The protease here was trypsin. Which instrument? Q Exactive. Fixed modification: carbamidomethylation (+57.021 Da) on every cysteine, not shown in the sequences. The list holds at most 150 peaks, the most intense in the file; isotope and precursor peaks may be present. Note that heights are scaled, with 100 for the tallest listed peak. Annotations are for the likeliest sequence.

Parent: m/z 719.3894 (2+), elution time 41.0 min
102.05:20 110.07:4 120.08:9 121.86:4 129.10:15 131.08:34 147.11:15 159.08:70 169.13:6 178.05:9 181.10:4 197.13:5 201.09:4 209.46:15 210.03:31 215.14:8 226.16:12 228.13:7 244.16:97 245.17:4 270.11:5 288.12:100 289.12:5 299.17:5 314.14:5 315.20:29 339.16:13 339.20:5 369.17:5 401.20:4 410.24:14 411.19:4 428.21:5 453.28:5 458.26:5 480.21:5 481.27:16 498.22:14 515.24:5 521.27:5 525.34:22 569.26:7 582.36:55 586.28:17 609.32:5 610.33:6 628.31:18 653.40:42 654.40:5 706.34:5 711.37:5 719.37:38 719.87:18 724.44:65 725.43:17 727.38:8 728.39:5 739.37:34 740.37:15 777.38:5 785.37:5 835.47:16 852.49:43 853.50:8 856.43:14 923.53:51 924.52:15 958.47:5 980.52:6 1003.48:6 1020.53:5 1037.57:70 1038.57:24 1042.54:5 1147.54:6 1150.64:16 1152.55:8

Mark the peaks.
147.11 (y1), 244.16 (y2), 315.20 (y3), 525.34 (y5), 582.36 (y6), 653.40 (y7), 724.44 (y8), 852.49 (y9), 923.53 (y10), 1037.57 (y11), 1150.64 (y12), 159.08 (b2), 288.12 (b3), 401.20 (b4), 515.24 (b5), 586.28 (b6), 785.37 (b8), 129.10 (y1-H2O), 226.16 (y2-H2O), 835.47 (y9-NH3), 1020.53 (y11-NH3), 270.11 (b3-H2O), 498.22 (b5-NH3), 569.26 (b6-NH3), 131.08 (a2), 201.09 (AE internal), 228.13 (LN internal), 299.17 (LNA internal), 314.14 (NAQ internal), 339.20 (AGPL internal), 428.21 (AELN internal), 102.05 (Imm-E), 245.17 (y2 iso1), 289.12 (b3 iso1), 654.40 (y7 iso1), 725.43 (y8 iso1), 853.50 (y9 iso1), 1038.57 (y11 iso1)

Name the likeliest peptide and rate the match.
SAELNAQAAGPLAPK
Confidence in the match: 99%
Next best: nothing close